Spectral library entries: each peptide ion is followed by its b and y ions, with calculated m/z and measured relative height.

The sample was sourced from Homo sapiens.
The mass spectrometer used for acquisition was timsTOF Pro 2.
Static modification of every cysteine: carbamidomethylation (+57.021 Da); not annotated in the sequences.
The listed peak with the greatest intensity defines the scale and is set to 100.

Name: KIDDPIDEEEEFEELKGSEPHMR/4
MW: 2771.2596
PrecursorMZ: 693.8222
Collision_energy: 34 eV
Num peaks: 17
357.213 10 b3+
472.240 45 b4+
527.777 48 y9++
540.271 60 y4+
569.293 13 b5+
656.819 29 y11++
669.314 33 y5+
682.377 52 b6+
797.404 88 b7+
813.367 45 y7+
859.396 46 y14++
926.447 40 b8+
988.439 66 y16++
1054.546 31 y9+
1102.494 100 y18++
1117.005 65 b19++
1312.631 51 y11+

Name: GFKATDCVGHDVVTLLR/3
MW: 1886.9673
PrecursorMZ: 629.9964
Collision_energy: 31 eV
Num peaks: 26
333.192 32 b3+
401.287 8 y3+
404.229 22 b4+
476.782 20 y8++
502.335 15 y4+
505.293 45 y9++
537.245 29 b10++
594.759 38 b11++
601.403 70 y5+
620.304 50 b6+
634.843 82 y11++
692.356 39 y12++
693.827 44 b13++
700.472 19 y6+
742.880 22 y13++
744.351 17 b14++
778.398 34 y14++
780.334 18 b7+
815.499 100 y7+
842.446 27 y15++
857.435 32 b16++
936.424 41 b9+
952.557 35 y8+
1009.579 30 y9+
1108.647 37 y10+
1268.678 8 y11+

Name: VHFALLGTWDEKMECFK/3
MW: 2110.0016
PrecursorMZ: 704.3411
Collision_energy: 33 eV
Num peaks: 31
237.135 88 b2+
294.181 39 y2+
384.203 71 b3+
420.242 24 b8++
421.699 41 y6++
454.212 46 y3+
455.240 100 b4+
486.220 51 y7++
543.733 11 y8++
568.324 56 b5+
583.254 52 y4+
636.773 13 y9++
681.408 34 b6+
687.297 21 y10++
714.295 25 y5+
715.808 40 y11++
738.430 21 b7+
764.884 55 b13++
772.350 30 y12++
839.477 75 b8+
842.390 23 y6+
864.410 60 y14++
937.944 68 y15++
971.432 48 y7+
982.955 62 b16++
1086.459 32 y8+
1140.584 55 b10+
1269.626 10 b11+
1272.539 51 y9+
1373.586 23 y10+
1430.608 23 y11+

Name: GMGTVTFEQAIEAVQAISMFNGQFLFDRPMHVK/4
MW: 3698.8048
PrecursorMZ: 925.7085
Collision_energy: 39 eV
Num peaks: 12
347.138 57 b4+
446.207 35 b5+
547.254 34 b6+
933.961 100 y15++
977.477 81 y16++
1022.461 32 b10+
1034.019 41 y17++
1069.537 16 y18++
1133.567 74 y19++
1135.545 37 b11+
1289.682 38 y10+
1434.693 29 b14+

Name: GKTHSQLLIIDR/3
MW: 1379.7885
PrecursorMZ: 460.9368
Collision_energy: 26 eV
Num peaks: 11
376.706 61 b7++
403.230 42 y3+
424.230 23 b4+
511.262 27 b5+
516.314 61 y4+
598.343 44 y10++
629.398 100 y5+
639.321 14 b6+
742.482 51 y6+
752.405 36 b7+
957.573 21 y8+

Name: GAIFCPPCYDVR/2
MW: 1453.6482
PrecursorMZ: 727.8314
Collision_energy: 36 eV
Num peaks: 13
242.150 23 b3+
274.187 47 y2+
389.214 9 y3+
389.218 47 b4+
549.249 59 b5+
552.278 19 y4+
646.302 50 b6+
712.308 22 y5+
809.361 65 y6+
906.414 100 y7+
1066.444 9 y8+
1066.448 59 b9+
1213.513 63 y9+

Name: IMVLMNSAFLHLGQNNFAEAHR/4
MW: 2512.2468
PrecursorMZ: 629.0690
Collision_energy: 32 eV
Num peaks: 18
344.200 35 b3+
383.215 11 y3+
512.258 71 y4+
583.295 46 y5+
697.340 100 y12++
702.368 45 b6+
730.363 31 y6+
753.882 45 y13++
844.406 12 y7+
958.449 52 y8+
963.472 51 y17++
1028.992 41 y18++
1085.534 24 y19++
1086.508 24 y9+
1135.068 11 y20++
1143.529 31 y10+
1256.613 11 y11+
1393.672 10 y12+